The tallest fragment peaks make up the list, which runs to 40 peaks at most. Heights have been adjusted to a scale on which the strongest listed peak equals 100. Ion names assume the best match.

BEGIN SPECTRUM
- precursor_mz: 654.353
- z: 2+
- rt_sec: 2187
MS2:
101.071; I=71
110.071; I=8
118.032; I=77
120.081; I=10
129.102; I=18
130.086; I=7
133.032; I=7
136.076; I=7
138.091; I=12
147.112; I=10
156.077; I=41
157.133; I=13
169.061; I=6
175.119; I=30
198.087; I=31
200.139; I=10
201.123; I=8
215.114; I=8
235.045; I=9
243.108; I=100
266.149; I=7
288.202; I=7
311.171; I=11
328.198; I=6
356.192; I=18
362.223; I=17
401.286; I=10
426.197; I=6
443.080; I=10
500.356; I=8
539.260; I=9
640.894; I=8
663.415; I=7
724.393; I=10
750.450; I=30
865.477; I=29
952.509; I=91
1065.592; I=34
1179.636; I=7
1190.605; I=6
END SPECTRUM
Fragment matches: a1 (101.07); immonium Y (136.08); y1 (175.12); int. IS (201.12); a2 (215.11); b2 (243.11); y2 (288.20); a3 (328.20); b3 (356.19); y3 (401.29); b4-17 (426.20); y4 (500.36); y5 (663.42); y6 (750.45); y7 (865.48); y8 (952.51); y9 (1065.59); y10 (1179.64)
Hits:
1. [+57.0215]-ANISDSYVLLR (high)
Share of listed intensity explained: 59% | Bonds covered: 10 of 10

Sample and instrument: Conditions of this sample: method: data-dependent acquisition. For digestion, trypsin was used. Fragmentation mode: HCD.